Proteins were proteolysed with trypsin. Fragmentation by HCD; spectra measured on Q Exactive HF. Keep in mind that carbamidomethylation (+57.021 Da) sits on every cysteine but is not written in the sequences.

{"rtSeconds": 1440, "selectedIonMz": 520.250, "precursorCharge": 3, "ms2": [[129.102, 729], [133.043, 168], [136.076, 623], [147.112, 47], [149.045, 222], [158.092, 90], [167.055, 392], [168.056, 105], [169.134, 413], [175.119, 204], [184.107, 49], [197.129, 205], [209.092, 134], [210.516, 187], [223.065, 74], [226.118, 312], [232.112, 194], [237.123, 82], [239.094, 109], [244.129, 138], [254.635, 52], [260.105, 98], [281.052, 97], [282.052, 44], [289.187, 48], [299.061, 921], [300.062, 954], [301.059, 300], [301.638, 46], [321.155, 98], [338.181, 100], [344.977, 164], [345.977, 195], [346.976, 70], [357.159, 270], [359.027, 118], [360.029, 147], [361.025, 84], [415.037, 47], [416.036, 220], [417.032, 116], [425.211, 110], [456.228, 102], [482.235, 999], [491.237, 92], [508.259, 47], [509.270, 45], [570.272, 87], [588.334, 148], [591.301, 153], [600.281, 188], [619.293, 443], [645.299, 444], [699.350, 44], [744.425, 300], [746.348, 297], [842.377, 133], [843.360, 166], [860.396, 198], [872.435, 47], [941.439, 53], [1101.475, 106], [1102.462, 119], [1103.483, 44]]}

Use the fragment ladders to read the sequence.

Precursor m/z = 520.250, charge = 3+, neutral mass = 1557.728 Da.

From the C-terminus, the y series, with water plus one proton (19.018) as its origin:
y1 175.119: +156.101 = R
y2 338.181: +163.062 = Y
y3 425.211: +87.030 = S
y4 482.235: +57.024 = G
y5 645.299: +163.064 = Y
y6 746.348: +101.049 = T
y7 860.396: +114.048 = N
From the last y ion up to MH+: 698.34 = unidentified residues

b series read N-terminus first; origin at a proton (1.007):
b2 244.129: +243.122 = a gap that could be D + K, or R + S
b(n) 600.281: +356.152 = unidentified residues
b(n) 699.350: +99.069 = V

That gives {243.122}{356.152}VNTYGSYR; these steps do not settle the rest.

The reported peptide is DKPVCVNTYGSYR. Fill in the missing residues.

DK accounts for the 243.122 gap (calc. 243.122).
PVC(cam) accounts for the 356.152 gap (calc. 356.152).
The whole peptide comes to 1557.725 Da, against 1557.728 measured.

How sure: 98%
Matched peaks:
133.043,C(cam) immonium
136.076,Y immonium
158.092,y_1-17
175.119,y_1
226.118,b_2-18
244.129,b_2
321.155,y_2-17
338.181,y_2
357.159,int(PVC)
425.211,y_3
456.228,int(PVCV)
482.235,y_4
570.272,int(PVCVN)
600.281,b_5
645.299,y_5
699.350,b_6
746.348,y_6
842.377,y_7-18
843.360,y_7-17
860.396,y_7
941.439,y_8-18
1101.475,y_9-18
1102.462,y_9-17